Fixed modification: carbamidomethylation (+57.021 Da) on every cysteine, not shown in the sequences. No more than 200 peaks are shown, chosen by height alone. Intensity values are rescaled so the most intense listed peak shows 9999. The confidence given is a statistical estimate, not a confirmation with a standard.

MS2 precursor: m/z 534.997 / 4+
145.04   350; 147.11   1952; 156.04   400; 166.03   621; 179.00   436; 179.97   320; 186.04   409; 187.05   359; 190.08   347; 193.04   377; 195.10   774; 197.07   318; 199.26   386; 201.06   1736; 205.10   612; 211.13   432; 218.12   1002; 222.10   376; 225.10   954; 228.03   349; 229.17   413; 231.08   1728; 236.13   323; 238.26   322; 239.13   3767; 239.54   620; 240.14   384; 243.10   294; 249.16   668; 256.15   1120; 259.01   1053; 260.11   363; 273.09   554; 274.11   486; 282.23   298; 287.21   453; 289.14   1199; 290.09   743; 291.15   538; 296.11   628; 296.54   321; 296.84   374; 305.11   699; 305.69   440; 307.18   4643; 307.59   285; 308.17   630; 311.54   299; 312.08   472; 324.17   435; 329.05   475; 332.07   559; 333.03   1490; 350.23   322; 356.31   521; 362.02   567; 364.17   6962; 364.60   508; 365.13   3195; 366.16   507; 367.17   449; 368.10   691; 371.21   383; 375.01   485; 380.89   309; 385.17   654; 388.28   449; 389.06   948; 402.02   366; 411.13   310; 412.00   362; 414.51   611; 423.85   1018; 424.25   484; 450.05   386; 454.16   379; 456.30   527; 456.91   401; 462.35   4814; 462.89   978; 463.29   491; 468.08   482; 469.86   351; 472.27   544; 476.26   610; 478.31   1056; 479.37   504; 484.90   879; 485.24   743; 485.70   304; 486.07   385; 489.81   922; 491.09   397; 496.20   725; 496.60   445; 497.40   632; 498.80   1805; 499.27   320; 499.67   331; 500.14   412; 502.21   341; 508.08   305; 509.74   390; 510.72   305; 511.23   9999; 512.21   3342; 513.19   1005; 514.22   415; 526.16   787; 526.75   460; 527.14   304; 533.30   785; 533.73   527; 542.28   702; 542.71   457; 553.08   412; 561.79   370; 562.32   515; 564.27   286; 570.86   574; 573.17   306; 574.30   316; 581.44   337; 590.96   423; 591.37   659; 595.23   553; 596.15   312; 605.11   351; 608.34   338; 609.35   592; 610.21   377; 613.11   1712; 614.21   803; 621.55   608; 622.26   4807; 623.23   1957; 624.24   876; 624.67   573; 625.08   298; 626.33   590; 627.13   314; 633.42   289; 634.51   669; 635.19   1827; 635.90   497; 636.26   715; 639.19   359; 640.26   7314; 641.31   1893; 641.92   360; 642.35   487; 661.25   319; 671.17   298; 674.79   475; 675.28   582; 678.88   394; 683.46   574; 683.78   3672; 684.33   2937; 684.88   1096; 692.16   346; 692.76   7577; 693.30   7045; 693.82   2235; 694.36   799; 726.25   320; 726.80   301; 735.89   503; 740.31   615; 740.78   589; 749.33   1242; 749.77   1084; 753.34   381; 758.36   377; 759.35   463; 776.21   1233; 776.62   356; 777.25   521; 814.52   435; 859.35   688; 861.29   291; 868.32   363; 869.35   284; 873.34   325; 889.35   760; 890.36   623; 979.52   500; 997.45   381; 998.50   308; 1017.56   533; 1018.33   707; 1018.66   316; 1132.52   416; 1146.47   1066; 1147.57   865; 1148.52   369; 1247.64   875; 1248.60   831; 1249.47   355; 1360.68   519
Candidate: HTEKIYSHSGEDIEFGCK
Reliability: 98%
PTMs: only the fixed ones; Molecular formula: C92H137N25O32S; Intensity explained: 41%; Bonds covered: 13 of 17; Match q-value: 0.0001; Measured neutral mass: 2135.959 Da
Fragment matches:
  147.11 y1+
  307.18 y2+
  364.17 y3+
  511.23 y4+
  256.15 y4++
  640.26 y5+
  753.34 y6+
  997.45 y8+
  239.13 b2+
  496.20 b4+
  609.35 b5+
  859.35 b7+
  498.80 b8++
  635.19 b11++
  423.85 b11+++
  692.76 b12++
  462.35 b12+++
  749.33 b13++
  289.14 y2-H2O+
  622.26 y5-H2O+
  478.31 b4-H2O+
  211.13 a2+
  683.78 y12++ or b12-H2O++
  512.21 y4+ isotope
  641.31 y5+ isotope
  998.50 y8+ isotope

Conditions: Species: Mus musculus. Digestion protease: trypsin. Expect fragment mass errors of up to 0.5 m/z.